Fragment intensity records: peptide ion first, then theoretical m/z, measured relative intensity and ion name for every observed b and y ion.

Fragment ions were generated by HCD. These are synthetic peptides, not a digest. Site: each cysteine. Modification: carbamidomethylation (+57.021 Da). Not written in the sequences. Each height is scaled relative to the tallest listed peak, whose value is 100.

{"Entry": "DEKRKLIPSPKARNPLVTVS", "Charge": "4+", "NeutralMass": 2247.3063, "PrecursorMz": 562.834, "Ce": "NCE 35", "x": [682.406,106.050,442.272,615.371,682.072,648.390,534.314,455.273,205.118,507.307,883.536,490.798,577.672,545.321,922.547,972.081,385.730,531.323,1022.605,646.888,715.095,770.452,306.166,582.840,657.368,817.478,1067.621,245.077,329.188,529.273,591.354], "ab": [100,94,90,85,83,82,37,36,35,35,23,17,15,12,12,9,8,8,6,5,5,5,4,4,4,4,4,3,3,3,3], "annotation": ["b12++","y1","b7++","y6","b18+++","b17+++","b9++","b12+++","y2","b13+++","b7","b8++","b15+++","b14+++","b16++","b17++","b6++","y15+++","b18++","b11++","b19+++","b6","y3","b10++","b5","b14++","b9","b2","b5++","b4","y11++"]}

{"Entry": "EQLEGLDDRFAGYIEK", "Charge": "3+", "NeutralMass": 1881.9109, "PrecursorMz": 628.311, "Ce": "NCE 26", "x": [692.349,756.870,813.412,607.296,549.783,258.108,663.838,147.113,276.155,609.324,371.193,492.269,680.361,389.239], "ab": [100,68,64,20,14,11,8,3,3,3,2,2,2,1], "annotation": ["y12++","y13++","y14++","y10++","y9++","b2","y11++","y1","y2","y5","b3","y8++","y6","y3"]}

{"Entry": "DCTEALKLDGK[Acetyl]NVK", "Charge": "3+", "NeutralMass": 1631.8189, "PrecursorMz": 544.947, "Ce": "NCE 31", "x": [679.388,628.864,564.343,815.462,702.378,276.065,472.282,587.351,528.824,943.557,147.113,360.224,1056.641,1127.678,246.181,759.403,377.113,408.235,530.330,577.192,690.276], "ab": [100,48,43,39,31,24,24,21,19,16,7,5,4,4,3,3,2,2,2,2,1], "annotation": ["y12++","y11++","y10++","y7","y6","b2","y8++","y5","y9++","y8","y1","y3","y9","y10","y2","y13++","b3","y7++","y4","b5","b6"]}

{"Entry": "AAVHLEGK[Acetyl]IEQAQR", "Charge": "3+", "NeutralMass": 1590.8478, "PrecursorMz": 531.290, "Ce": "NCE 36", "x": [631.316,502.273,848.462,744.400,492.293,374.215,621.336,379.209,175.119,678.357,303.178,961.547,424.735,607.330,143.081,675.860,709.375,971.527,1090.589,1100.569,1213.654,242.150], "ab": [100,64,54,41,35,34,31,30,22,17,12,8,7,7,2,2,2,2,2,2,2,1], "annotation": ["y5","y4","b8","y6","b5","y3","b6","b4","y1","b7","y2","b9","b8++","y10++","b2","y11++","b13++","y8","b10","y9","y10","b3"]}

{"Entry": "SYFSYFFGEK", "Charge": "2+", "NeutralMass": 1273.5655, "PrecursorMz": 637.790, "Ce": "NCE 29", "x": [1024.477,877.409,251.103,790.377,627.314,480.245,333.177,398.171,147.113,512.742], "ab": [100,67,42,27,19,16,11,11,3,2], "annotation": ["y8","y7","b2","y6","y5","y4","y3","b3","y1","y8++"]}